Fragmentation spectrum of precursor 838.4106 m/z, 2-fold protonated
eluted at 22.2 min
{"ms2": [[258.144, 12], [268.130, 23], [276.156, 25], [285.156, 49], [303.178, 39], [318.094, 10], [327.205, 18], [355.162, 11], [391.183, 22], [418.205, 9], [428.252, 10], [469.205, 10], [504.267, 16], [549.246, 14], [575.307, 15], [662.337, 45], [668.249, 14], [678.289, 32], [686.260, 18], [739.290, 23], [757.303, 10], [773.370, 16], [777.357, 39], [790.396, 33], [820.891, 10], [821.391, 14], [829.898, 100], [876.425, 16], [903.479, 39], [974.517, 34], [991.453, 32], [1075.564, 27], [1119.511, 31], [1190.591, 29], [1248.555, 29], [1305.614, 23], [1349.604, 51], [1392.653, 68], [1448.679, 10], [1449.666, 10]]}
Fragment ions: y2 (303.178), y3 (418.205), y4 (549.246), y5 (678.289), y6 (777.357), y7 (876.425), y8 (991.453), y9 (1119.511), y10 (1248.555), y11 (1349.604), y12 (1448.679), b3 (327.205), b4 (428.252)
Putative peptide: LNVTEQDVVEMDQR (0.90)
Modifications: none | Calculated monoisotopic mass: 1674.7883 Da | Precursor mass error: +10.9 ppm | Backbone bonds with an ion: 11 of 13 | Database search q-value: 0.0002 | From protein: RNA polymerase sigma factor (sigE, Q1D016) | Protein positions: 143-156

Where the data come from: Sampled organism(s): Myxococcus xanthus DK 1622. The sample: strain: DK1622 background; material: cells. Enzyme: trypsin. The measurements used Orbitrap Exploris 480 as the mass spectrometer and HCD for fragmentation.